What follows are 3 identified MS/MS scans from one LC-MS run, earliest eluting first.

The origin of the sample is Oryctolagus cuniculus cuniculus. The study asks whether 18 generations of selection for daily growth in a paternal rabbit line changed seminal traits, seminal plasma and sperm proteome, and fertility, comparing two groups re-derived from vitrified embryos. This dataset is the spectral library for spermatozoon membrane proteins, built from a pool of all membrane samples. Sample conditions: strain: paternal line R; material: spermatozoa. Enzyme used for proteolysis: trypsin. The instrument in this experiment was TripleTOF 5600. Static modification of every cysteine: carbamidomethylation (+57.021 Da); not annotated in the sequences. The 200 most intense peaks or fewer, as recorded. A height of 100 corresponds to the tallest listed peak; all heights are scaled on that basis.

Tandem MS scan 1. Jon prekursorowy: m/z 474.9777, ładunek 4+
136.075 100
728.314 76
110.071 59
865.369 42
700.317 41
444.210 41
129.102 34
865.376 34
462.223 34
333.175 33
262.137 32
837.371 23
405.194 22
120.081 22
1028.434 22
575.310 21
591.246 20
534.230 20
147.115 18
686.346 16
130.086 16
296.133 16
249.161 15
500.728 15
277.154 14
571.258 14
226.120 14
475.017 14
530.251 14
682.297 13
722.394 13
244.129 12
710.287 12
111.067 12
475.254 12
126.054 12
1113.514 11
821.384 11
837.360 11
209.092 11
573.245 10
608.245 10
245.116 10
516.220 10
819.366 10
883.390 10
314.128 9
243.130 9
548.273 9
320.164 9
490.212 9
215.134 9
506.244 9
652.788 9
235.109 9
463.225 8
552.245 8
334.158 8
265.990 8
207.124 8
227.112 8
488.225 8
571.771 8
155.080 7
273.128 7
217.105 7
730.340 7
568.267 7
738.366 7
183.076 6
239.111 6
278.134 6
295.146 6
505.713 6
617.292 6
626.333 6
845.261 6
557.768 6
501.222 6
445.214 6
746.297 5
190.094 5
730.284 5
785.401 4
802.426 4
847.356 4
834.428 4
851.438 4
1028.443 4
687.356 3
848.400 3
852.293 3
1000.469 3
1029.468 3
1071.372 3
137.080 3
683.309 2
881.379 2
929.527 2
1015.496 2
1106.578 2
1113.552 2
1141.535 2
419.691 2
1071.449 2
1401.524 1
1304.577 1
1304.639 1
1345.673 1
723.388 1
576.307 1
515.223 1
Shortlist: {"ESPHTGHHYIYLEADK": "99%"}
Bond coverage: 9 of 15
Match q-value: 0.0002
Protein: Zonadhesin (ZAN, P57999)
Protein's organism: Oryctolagus cuniculus
Precursor neutral mass: 1895.882 Da
Marked peaks: 136.075 is imm. Y | 728.314 is b(7)-H2O | 110.071 is imm. H | 865.369 is b(8)-H2O | 444.210 is y(4)-H2O | 129.102 is y(1)-H2O | 462.223 is y(4) | 333.175 is y(3) | 262.137 is y(2) | 1028.434 is b(9)-H2O | 575.310 is y(5) | 591.246 is b(6)-H2O | 534.230 is b(5)-H2O | 147.115 is y(1) | 130.086 is y(1)-NH3 | 296.133 is b(6)-H2O++ | 249.161 is internal YI-CO | 277.154 is internal YI | 571.258 is b(10)-H2O++ | 530.251 is internal PHTGH | 244.129 is y(2)-H2O | 245.116 is y(2)-NH3 | 883.390 is b(8) | 652.788 is b(11)-H2O++ | 463.225 is y(4) isotope | 552.245 is b(5) | 738.366 is y(6) | 445.214 is y(4)-H2O isotope | 834.428 is y(7)-NH3 | 851.438 is y(7) | 137.080 is imm. Y isotope | 1141.535 is b(10)-H2O | 1304.577 is b(11)-H2O | 1345.673 is y(11)

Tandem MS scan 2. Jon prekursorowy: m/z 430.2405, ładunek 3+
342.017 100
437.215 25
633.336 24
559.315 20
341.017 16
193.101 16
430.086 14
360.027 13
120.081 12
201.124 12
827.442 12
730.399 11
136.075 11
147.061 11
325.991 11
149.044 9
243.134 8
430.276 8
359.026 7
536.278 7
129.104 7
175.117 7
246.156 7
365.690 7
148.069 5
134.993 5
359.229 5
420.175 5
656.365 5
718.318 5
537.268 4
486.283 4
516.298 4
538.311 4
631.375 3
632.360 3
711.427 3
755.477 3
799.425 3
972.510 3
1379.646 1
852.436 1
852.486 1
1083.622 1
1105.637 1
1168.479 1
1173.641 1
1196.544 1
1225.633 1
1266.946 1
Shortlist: {"GYLKPPPVFDR": "99%"}
Bond coverage: 6 of 10
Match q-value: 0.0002
Precursor neutral mass: 1287.700 Da
Marked peaks: 437.215 is y(3) | 633.336 is y(5) | 559.315 is b(5) | 193.101 is a(2) | 120.081 is imm. F | 827.442 is y(7) | 730.399 is y(6) | 136.075 is imm. Y | 536.278 is y(4) | 175.117 is y(1) | 365.690 is y(6)++ | 656.365 is b(6) | 852.486 is b(8)

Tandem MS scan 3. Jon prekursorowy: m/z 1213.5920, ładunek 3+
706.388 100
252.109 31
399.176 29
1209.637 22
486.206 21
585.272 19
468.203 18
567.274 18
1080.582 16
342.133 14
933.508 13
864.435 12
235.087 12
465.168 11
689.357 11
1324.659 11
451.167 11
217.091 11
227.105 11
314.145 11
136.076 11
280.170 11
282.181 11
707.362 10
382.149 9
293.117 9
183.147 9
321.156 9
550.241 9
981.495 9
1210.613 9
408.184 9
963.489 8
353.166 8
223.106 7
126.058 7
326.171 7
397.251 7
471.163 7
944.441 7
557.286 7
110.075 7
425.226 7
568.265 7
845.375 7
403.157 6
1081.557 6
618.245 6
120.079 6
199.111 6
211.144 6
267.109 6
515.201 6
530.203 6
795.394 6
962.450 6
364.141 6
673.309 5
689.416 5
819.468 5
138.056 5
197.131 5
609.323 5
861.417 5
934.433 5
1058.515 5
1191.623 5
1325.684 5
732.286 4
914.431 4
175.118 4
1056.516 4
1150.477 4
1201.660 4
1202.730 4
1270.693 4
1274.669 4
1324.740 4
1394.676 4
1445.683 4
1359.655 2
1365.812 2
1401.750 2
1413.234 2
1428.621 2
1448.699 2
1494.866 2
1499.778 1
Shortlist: {"NHFSVPISVYEGDTLLGTASPEDEFNIPLASYR": "90%"}
Bond coverage: 13 of 32
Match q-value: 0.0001
Protein: Vacuolar protein sorting 13 homolog A (VPS13A, G1SF78)
Protein's organism: Oryctolagus cuniculus
Precursor neutral mass: 3637.754 Da
Marked peaks: 706.388 is y(6) | 252.109 is b(2) | 399.176 is b(3) | 1209.637 is y(10) | 486.206 is b(4) | 585.272 is b(5) | 468.203 is b(4)-H2O | 567.274 is b(5)-H2O | 1080.582 is y(9) | 933.508 is y(8) | 864.435 is b(8)-H2O | 235.087 is b(2)-NH3 | 689.357 is y(6)-NH3 | 1324.659 is y(11) | 136.076 is imm. Y | 282.181 is internal PLA | 382.149 is b(3)-NH3 | 183.147 is internal PI-CO | 321.156 is y(2)-NH3 | 981.495 is y(18)-H2O++ | 408.184 is y(3)-NH3 | 963.489 is b(9)-H2O | 120.079 is imm. F | 211.144 is internal PI | 819.468 is y(7) | 609.323 is y(5) | 1191.623 is y(10)-H2O | 732.286 is internal PEDEFN | 175.118 is y(1) | 1445.683 is b(13) | 1428.621 is b(13)-NH3